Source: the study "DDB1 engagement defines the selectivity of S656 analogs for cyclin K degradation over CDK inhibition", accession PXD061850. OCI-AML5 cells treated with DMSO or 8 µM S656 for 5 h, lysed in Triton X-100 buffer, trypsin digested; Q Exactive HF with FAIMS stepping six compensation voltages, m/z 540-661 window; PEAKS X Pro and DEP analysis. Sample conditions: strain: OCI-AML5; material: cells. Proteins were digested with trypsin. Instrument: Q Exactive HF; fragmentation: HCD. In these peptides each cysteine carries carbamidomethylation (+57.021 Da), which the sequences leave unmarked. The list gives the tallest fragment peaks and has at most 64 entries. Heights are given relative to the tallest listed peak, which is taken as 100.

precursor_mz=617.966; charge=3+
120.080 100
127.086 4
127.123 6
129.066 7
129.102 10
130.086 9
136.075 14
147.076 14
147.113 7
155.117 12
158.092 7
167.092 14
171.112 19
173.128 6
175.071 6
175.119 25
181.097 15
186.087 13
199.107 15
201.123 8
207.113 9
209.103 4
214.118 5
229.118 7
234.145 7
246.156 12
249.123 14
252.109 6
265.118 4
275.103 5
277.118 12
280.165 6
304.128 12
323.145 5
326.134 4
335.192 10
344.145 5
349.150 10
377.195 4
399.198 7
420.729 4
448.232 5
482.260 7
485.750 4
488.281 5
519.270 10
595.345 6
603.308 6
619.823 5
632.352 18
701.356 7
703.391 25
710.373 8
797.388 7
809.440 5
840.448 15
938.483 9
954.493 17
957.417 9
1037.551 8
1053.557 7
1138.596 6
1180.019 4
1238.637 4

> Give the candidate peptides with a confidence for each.
SSFEYGQVNHALAAAMR
P(correct): 99%

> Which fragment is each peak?
175.119: y1+
377.195: y3+
448.232: y4+
519.270: y5+
632.352: y6+
703.391: y7+
840.448: y8+
420.729: y8++
954.493: y9+
1053.557: y10+
1238.637: y12+
619.823: y12++
701.356: y13++
175.071: b2+
158.092: y1-NH3+
304.128: b3-H2O+
147.076: a2+
186.087: int. GQ
209.103: int. HA
214.118: int. VN
249.123: int. FE-CO
252.109: int. NH
277.118: int. FE
323.145: int. NHA
349.150: int. YGQ
399.198: int. GQVN
120.080: imm F
136.075: imm Y

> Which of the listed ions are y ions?
y1, y3, y4, y5, y6, y7, y8, y9, y10, y12 and y13.

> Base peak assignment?
m/z 120.080, ion imm F, the immonium ion of phenylalanine.

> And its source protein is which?
Gamma-tubulin complex component 2 (TUBGCP2, Q9BSJ2), residues 281 to 297.

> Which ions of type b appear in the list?
b2.